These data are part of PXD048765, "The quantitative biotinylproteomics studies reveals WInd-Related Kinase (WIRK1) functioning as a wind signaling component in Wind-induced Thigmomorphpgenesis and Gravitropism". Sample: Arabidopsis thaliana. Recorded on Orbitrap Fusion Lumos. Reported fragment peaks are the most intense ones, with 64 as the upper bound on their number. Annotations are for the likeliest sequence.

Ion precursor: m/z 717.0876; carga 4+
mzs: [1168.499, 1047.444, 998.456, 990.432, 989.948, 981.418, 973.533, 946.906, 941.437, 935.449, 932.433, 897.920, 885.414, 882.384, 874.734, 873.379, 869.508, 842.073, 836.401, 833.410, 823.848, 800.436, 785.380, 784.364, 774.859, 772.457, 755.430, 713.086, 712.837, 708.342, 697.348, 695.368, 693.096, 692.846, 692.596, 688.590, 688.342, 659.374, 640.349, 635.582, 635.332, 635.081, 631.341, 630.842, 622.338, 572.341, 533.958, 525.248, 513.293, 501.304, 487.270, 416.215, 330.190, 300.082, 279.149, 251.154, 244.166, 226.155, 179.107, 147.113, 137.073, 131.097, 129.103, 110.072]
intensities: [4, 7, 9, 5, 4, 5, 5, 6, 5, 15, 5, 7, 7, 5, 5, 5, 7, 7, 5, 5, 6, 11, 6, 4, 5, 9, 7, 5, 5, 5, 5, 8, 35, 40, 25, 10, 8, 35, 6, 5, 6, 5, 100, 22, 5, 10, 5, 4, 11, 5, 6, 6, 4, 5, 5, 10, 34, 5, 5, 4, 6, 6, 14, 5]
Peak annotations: y1 +K (147.11) | y2 +P (244.17) | y4 +KE (501.30) | y4^2+ (251.15) | y5 +A (572.34) | y6 +S (659.37) | y6^2+ (330.19) | y7 +L (772.46) | y9 +SN (973.53) | y9^2+ (487.27) | y13^2+ (695.37) | y15^2+ +PI (800.44) | y15^3+ (533.96) | y24^4+ (688.34) | b15^2+ (882.38) | b16^2+ +E (946.91) | b17^2+ +S (990.43) | b18^2+ +N (1047.44) | b23^3+ (874.73) | y1-H2O (129.10) | y2-H2O (226.16) | y7-NH3 (755.43) | b3-H3PO4 (300.08) | b10-H3PO4 (1168.50) | b14-H2O^2+ (823.85) | b15-H2O^2+ (873.38) | b16-H3PO4^2+ (897.92) | b17-H3PO4^2+ (941.44) | b17-H2O^2+ (981.42) | b18-H3PO4^2+ (998.46) | precursor-H3PO4^4+ (692.60) | precursor-NH3^4+ (712.84) | int SAKE (416.22) | Imm-H (110.07) | y24^4+ isotope (688.59) | precursor-H3PO4^4+ isotope (692.85) | precursor-H3PO4^4+ 2nd isotope (693.10) | precursor-NH3^4+ isotope (713.09)
Match: DDS(+79.97)FQKVNDHPISTVESNLSAKEPK
Estimated confidence: fairly high, 95%
Modifications: phosphorylation on S3
Theoretical neutral mass: 2864.3229 Da
Share of listed intensity explained: 59%
Protein: RAF-like serine/threonine-protein kinase 24 (RAF24, O64768)
Taxon: Arabidopsis thaliana
Measured neutral mass: 2864.321 Da
Stretches of unproven order: D2-H10, P11-I12, S13-V15, K22-E23